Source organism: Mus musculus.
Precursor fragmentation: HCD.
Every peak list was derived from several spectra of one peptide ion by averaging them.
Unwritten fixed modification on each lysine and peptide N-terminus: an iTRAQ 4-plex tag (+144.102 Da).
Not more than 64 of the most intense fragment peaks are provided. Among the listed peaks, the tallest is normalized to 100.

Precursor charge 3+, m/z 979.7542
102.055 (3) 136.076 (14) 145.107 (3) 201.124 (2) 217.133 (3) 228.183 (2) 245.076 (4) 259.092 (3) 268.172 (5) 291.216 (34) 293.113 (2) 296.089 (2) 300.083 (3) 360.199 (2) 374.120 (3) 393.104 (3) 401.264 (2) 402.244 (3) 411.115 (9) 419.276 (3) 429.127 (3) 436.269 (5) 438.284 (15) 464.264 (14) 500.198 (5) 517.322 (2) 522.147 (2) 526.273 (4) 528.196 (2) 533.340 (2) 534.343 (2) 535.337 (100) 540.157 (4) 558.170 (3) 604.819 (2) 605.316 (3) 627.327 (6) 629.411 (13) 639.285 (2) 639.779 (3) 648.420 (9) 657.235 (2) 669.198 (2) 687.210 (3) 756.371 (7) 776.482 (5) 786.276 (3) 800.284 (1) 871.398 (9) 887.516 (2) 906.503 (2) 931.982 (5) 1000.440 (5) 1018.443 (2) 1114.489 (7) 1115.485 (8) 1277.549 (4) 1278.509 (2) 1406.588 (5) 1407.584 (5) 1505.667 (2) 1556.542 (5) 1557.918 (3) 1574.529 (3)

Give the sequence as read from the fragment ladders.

The precursor is at m/z 979.7542, its charge is 3+, and its neutral mass is 2936.241 Da.

Start at 19.018 (water plus a proton) and follow the y series from the C-terminus:
y1 291.216: +272.198 = K(+144.10)
y2 438.284: +147.068 = F
y3 535.337: +97.053 = P
y4 648.420: +113.083 = L/I
y6 906.503: +258.083 = a mass that would fit E + E
Subtract the last y ion from the whole peptide (MH+): 2030.75 = an open gap

b series, N-terminal residue first, counted from a proton (1.007):
b? 464.264: +463.257 = a mass that would fit R + Y, after taking off the terminal +144.10
b? 627.327: +163.063 = Y
b? 756.371: +129.044 = E
b? 871.398: +115.027 = D
b? 1000.440: +129.042 = E
b? 1114.489: +114.049 = N
b? 1277.549: +163.060 = Y
b? 1406.588: +129.039 = E
b? 1505.667: +99.079 = V

Joining the ladders at b 1505.667 and y 906.503: 526.09 = an open gap

That gives {463.257}YEDENYEV{526.09}{258.083}LPFK; these steps do not settle the rest. L stands for leucine or isoleucine, which have the same mass.

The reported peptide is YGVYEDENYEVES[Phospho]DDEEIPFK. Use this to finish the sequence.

463.257 Da is [iTRAQ4plex]-YGV, whose residues add up to 463.255.
526.09 Da is ES[Phospho]DD, whose residues add up to 526.095.
258.083 Da is EE, whose residues add up to 258.085.
The whole peptide comes to 2936.241 Da, against 2936.241 measured.

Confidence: 99%
Interpreted peaks:
y_3 535.337
y_1 291.216
y_2 438.284
immonium Y 136.076
b_3 464.264
y_4 648.420
b_6 871.398
b_8 isotope 1115.485
b_8 1114.489
b_5 756.371
b_4 627.327
y_3++ 268.172
b_10 isotope 1407.584
b_7 1000.440
b_10 1406.588
a_3 436.269
internal-ED 245.076
b_9 1277.549
internal-EE 259.092
immonium E 102.055
internal-EDE 374.120
intact tag 145.107
b_11 1505.667
internal-YE 293.113
y_3-H2O 517.322
y_6 906.503